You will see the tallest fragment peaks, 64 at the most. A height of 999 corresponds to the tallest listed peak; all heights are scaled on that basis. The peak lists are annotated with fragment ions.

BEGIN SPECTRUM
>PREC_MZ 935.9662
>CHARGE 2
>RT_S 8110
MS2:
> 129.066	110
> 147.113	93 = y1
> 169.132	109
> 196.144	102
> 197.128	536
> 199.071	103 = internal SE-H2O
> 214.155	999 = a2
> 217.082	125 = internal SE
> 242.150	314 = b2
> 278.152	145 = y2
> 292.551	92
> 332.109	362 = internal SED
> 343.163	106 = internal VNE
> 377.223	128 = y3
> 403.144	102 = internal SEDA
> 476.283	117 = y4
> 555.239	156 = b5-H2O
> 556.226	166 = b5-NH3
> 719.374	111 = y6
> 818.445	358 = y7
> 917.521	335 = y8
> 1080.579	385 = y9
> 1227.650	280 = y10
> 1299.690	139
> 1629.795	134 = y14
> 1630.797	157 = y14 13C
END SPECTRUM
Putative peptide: QISEDAFYVVNEVVMK
Probability correct: 0.99
Competing matches: none in contention
Calculated monoisotopic mass: 1869.9183 Da
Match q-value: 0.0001
Species: Caenorhabditis elegans
Neutral mass: 1869.918 Da
Stretches of unproven order: Q1-I2, S3-A6, N11-E12

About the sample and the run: The sample material stems from Caenorhabditis elegans. Sample details: material: whole animals, neuronal proteins labelled by TurboID; genotype: pkc-1(nj3) loss of function; pan-neuronal TurboID; time: young adult; extract: streptavidin-enriched proteins, total peptides. The peptides result from digestion with trypsin. Instrument: Q Exactive HF; fragmentation: HCD.